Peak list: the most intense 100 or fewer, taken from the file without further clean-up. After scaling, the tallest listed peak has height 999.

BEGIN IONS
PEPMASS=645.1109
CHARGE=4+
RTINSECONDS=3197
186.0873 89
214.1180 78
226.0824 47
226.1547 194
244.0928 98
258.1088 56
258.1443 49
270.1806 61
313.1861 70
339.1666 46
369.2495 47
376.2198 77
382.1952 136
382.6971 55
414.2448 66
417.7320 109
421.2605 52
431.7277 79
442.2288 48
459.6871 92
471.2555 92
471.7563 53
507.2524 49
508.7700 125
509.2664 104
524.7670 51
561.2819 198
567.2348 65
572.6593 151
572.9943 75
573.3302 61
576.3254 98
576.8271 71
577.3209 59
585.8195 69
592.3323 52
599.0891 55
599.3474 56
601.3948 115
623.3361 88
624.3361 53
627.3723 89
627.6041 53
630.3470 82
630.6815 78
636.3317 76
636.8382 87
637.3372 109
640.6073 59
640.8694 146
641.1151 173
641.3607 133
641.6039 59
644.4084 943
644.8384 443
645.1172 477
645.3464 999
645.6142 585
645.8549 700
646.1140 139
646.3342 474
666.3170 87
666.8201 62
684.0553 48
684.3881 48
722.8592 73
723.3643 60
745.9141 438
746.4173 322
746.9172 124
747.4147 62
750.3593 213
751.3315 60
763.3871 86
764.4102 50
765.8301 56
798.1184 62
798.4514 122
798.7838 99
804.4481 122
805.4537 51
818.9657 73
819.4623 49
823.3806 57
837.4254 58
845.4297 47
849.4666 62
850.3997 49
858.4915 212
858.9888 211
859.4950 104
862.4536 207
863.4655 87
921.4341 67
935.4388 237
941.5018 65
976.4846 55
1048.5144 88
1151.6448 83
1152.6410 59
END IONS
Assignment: ANTNKPHVPKPIEPLHNLSLTEK, near certain
Modified residues: none; Elemental formula: C115H189N33O34; Theoretical neutral mass: 2576.4075 Da; Precursor error: +2.7 ppm; Matched intensity: 30%; Backbone bonds with an ion: 8 of 22; Source protein: Zinc finger and BTB domain-containing protein 21 (ZBTB21, Q9ULJ3); Species: Homo sapiens; Observed mass: 2576.414 Da
Explained peaks:
186.09: b2
258.14: y2-H2O
382.20: b7++
382.70: b7++ iso1
431.73: b8++
471.26: y8++
471.76: y8++ iso1
572.66: y15+++
572.99: y15+++ iso1
573.33: y15+++ iso2
576.33: y10++
576.83: y10++ iso1
577.32: y5
640.61: parent-H2O++++
640.87: b12-NH3++
745.91: y13++
746.42: y13++ iso1
746.92: y13++ iso2
747.41: y13++ iso3
763.39: b7
798.12: y21+++
798.45: y21+++ iso1
798.78: y21+++ iso2
804.45: y7
805.45: y7 iso1
818.97: b15++
819.46: b15++ iso1
845.43: b8-NH3
849.47: y15-H2O++
858.49: y15++
858.99: y15++ iso1
859.50: y15++ iso2
862.45: b8
941.50: y8
1151.64: y10
1152.64: y10 iso1

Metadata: The sample was taken from Homo sapiens. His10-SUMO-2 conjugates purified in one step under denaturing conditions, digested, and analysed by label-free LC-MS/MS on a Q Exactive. The sample: strain: U2OS; treatment: hydroxyurea; time: 2 h; extract: His10-SUMO-2 conjugate purification (denaturing). Cleaved with trypsin. Fragmentation = HCD.